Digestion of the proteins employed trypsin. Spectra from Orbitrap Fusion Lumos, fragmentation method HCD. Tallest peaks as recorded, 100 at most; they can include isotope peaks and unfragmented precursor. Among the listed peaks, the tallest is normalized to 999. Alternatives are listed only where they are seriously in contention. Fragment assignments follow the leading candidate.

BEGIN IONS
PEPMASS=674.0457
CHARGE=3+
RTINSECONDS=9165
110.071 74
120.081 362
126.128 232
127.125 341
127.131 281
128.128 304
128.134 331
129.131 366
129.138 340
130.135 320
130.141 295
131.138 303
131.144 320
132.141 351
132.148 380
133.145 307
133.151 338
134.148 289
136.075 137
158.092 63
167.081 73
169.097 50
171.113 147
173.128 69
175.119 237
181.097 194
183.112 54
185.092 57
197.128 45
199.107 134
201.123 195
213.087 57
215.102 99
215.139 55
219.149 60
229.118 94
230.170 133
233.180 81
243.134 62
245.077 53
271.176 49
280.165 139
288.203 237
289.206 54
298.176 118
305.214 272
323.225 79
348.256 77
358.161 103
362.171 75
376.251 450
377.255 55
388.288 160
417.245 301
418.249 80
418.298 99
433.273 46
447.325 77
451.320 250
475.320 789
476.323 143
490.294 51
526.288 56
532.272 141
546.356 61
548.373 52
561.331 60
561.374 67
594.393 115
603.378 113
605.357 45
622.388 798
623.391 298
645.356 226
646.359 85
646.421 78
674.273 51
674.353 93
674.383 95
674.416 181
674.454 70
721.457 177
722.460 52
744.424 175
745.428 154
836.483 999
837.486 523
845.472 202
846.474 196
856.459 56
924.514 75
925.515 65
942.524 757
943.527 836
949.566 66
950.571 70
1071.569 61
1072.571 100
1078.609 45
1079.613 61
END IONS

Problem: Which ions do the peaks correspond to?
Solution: {"120.081": "immonium F", "126.128": "reporter ion", "127.125": "reporter ion", "127.131": "reporter ion", "128.128": "reporter ion", "128.134": "reporter ion", "129.131": "reporter ion", "129.138": "reporter ion", "130.135": "reporter ion", "130.141": "reporter ion", "131.138": "reporter ion", "131.144": "reporter ion", "132.141": "reporter ion", "132.148": "reporter ion", "133.145": "reporter ion", "133.151": "reporter ion", "134.148": "reporter ion", "158.092": "y1-NH3", "171.113": "int PT-CO", "173.128": "int TV-CO", "175.119": "y1", "181.097": "int PT-H2O", "183.112": "int TV-H2O", "199.107": "int PT", "201.123": "int TV", "215.102": "int VD", "215.139": "int LE-CO", "229.118": "int DL", "243.134": "int LE", "245.077": "int DE", "271.176": "y2-NH3", "280.165": "int PTV-H2O", "288.203": "y2", "289.206": "y2 isotope", "298.176": "int PTV", "305.214": "tag ion", "348.256": "a1", "358.161": "int DLE", "362.171": "int FVD", "376.251": "b1", "377.255": "b1 isotope", "417.245": "y3", "418.249": "y3 isotope", "447.325": "a2", "475.320": "b2", "476.323": "b2 isotope", "526.288": "int PTVID", "532.272": "y4", "594.393": "a3", "622.388": "b3", "623.391": "b3 isotope", "645.356": "y5", "646.359": "y5 isotope", "721.457": "b4", "722.460": "b4 isotope", "744.424": "y6", "745.428": "y6 isotope", "836.483": "b5", "837.486": "b5 isotope", "845.472": "y7", "846.474": "y7 isotope", "924.514": "y8-H2O", "925.515": "y8-H2O isotope", "942.524": "y8", "943.527": "y8 isotope", "949.566": "b6", "950.571": "b6 isotope", "1071.569": "y9", "1078.609": "b7"}

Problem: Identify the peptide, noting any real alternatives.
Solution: (+304.21)-AVFVDLEPTVIDEIR (very high, 99%)

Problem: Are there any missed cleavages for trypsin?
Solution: It has none.

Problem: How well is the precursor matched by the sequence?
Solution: The calculated m/z comes out at 674.0477, for an error of -3.0 ppm.